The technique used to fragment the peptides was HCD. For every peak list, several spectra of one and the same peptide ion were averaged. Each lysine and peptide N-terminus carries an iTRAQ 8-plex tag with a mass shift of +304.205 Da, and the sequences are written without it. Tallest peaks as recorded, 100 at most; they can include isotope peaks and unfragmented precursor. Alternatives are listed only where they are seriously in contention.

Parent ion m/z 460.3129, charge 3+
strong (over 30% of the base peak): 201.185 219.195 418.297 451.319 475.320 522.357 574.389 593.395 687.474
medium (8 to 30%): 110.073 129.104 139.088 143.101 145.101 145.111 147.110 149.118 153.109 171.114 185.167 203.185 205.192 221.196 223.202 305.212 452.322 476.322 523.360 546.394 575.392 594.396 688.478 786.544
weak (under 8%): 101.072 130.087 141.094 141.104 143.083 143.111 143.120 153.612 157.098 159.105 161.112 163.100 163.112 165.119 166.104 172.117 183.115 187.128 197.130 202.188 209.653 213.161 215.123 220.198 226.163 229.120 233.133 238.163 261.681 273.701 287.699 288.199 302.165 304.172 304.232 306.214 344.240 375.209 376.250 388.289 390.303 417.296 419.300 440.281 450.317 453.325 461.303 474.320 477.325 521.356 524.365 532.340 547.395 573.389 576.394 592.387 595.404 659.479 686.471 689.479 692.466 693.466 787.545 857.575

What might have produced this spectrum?
IGVLVAAK
Estimated confidence: 99%

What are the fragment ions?
129.104 [internal GV-CO], 143.083 [internal AA], 143.120 [internal VA-CO], 157.098 [internal GV], 171.114 [internal VA], 172.117 [internal VA iso1], 185.167 [internal VL-CO], 213.161 [internal VL], 226.163 [y1++], 261.681 [y2++], 305.212 [tag ion], 306.214 [tag ion iso1], 390.303 [a1], 418.297 [b1], 419.300 [b1 iso1], 451.319 [y1], 452.322 [y1 iso1], 453.325 [y1 iso2], 475.320 [b2], 476.322 [b2 iso1], 477.325 [b2 iso2], 522.357 [y2], 523.360 [y2 iso1], 524.365 [y2 iso2], 546.394 [a3], 547.395 [a3 iso1], 574.389 [b3], 575.392 [y3-H2O], 576.394 [y3-H2O iso1], 593.395 [y3], 594.396 [y3 iso1], 595.404 [y3 iso2], 659.479 [a4], 687.474 [b4], 688.478 [b4 iso1], 689.479 [b4 iso2], 692.466 [y4], 693.466 [y4 iso1], 786.544 [b5], 787.545 [b5 iso1], 857.575 [b6]